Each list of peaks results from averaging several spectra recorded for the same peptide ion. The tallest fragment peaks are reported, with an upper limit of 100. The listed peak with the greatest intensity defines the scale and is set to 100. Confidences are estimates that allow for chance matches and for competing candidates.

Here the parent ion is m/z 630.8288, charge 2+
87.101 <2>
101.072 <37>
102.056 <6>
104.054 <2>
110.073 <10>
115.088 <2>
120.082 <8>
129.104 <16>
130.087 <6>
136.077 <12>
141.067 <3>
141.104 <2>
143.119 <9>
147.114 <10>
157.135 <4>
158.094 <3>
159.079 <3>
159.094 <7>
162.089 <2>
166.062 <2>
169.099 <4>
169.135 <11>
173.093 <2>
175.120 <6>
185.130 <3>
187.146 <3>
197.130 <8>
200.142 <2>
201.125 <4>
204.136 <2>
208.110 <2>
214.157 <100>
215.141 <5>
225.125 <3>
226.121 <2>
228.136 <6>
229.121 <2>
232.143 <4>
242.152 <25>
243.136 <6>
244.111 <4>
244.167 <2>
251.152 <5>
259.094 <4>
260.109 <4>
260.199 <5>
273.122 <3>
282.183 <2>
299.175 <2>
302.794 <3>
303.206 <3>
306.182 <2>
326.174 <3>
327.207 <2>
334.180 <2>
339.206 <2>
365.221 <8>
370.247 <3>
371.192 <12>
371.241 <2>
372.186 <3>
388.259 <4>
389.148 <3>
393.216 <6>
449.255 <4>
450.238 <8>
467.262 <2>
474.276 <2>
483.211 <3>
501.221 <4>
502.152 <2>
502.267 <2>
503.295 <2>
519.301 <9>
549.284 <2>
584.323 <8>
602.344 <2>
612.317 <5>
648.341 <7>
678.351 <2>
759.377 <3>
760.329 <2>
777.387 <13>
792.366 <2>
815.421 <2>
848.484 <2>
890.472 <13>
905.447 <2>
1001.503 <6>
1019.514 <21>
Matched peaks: 147.11 is y1, 260.20 is y2, 388.26 is y3, 519.30 is y4, 648.34 is y5, 777.39 is y6, 890.47 is y7, 1019.51 is y8, 242.15 is b2, 371.19 is b3, 129.10 is y1-H2O, 130.09 is y1-NH3, 370.25 is y3-H2O, 759.38 is y6-H2O, 1001.50 is y8-H2O, 101.07 is a1, 214.16 is a2, 215.14 is int LE-CO, 225.13 is int LE-H2O, 243.14 is int LE, 259.09 is int EE, 260.11 is int MQ, 372.19 is int EIE, 389.15 is int EMQ, 501.22 is int EIEE, 102.06 is Imm-E, 104.05 is Imm-M
Proposed peptide: [+57.0215]-ALEIEEMQLK
Match probability: 99%
Mods: carbamidomethylation on the N-terminus
Formula: C54H93N13O19S
Calculated monoisotopic mass: 1259.6431 Da
Backbone bonds with an ion: 8 of 9
Protein match: DNA-directed RNA polymerase subunit beta (rpoB, P0A8V2)
Protein's organism: Escherichia coli
Stretches of unproven order: A1-L2

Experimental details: The analysed material came from Escherichia coli. The fragmentation method was HCD.